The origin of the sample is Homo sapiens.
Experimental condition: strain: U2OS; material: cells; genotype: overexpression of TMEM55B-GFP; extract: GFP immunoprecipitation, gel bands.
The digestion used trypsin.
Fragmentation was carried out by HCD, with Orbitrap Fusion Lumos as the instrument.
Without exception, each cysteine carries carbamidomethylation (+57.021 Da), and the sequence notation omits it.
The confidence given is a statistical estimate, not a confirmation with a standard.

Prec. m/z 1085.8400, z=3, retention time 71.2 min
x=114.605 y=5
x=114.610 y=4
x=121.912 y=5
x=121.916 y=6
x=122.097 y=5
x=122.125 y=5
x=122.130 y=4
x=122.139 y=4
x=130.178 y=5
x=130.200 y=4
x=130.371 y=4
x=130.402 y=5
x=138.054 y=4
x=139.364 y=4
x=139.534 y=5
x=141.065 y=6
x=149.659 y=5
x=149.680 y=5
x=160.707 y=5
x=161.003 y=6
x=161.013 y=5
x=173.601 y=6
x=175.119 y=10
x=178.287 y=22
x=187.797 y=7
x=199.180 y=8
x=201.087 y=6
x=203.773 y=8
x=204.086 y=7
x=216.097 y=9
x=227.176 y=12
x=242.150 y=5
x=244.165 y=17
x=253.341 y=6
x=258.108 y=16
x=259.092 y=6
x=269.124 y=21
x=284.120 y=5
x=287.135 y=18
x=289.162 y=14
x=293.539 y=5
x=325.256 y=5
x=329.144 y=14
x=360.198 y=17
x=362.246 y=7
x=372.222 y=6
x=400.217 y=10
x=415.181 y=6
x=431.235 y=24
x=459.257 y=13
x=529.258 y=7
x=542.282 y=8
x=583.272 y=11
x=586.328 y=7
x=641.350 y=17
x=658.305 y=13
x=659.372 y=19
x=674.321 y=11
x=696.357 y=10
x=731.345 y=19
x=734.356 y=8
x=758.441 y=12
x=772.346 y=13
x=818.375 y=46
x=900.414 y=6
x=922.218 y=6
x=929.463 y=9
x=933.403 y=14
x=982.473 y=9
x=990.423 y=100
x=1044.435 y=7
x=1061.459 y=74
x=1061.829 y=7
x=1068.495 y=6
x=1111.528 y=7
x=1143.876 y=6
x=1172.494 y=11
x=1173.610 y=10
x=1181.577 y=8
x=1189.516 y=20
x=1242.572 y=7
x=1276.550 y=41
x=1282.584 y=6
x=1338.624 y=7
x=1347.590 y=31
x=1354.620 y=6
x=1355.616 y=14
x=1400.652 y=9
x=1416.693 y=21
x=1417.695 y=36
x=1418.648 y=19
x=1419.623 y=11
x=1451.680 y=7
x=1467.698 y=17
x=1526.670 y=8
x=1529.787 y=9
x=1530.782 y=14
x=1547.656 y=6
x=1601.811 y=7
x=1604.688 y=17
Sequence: GTQIEENPLEENILAGEAASQAGDSGNEAANR
Reliability: secure
Competing matches: n/a
Modifications: none
Chemical formula: C131H211N41O56
Calculated monoisotopic mass: 3254.4923 Da
Error: +1.8 ppm
Cleavages seen: 24 of 31
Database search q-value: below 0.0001
Organism: Homo sapiens
Order taken from the database: G1-Q3, P8-L9, E11-N12, L14-A15, E17-A18, N27-E28
Peaks accounted for: b2-H2O (141.065) | y1 (175.119) | int. IL-CO (199.180) | int. EA (201.087) | int. SQ (216.097) | int. IL (227.176) | int. QI (242.150) | int. AGE (258.108) | int. EE (259.092) | b3-H2O (269.124) | b3 (287.135) | y2 (289.162) | int. AGEA (329.144) | y3 (360.198) | a4 (372.222) | b4 (400.217) | y4 (431.235) | b5 (529.258) | int. PLEEN (583.272) | b6 (658.305) | y6 (674.321) | int. PLEENI (696.357) | y7 (731.345) | b7 (772.346) | y8 (818.375) | y9 (933.403) | b9 (982.473) | y10 (990.423) | y11-NH3 (1044.435) | y11 (1061.459) | b10 (1111.528) | y12-NH3 (1172.494) | y12 (1189.516) | y25^2 (1242.572) | y13 (1276.550) | y14 (1347.590) | b12 (1354.620) | y27-NH3^2 (1355.616) | b13 (1467.698) | y16 (1547.656) | y17 (1604.688)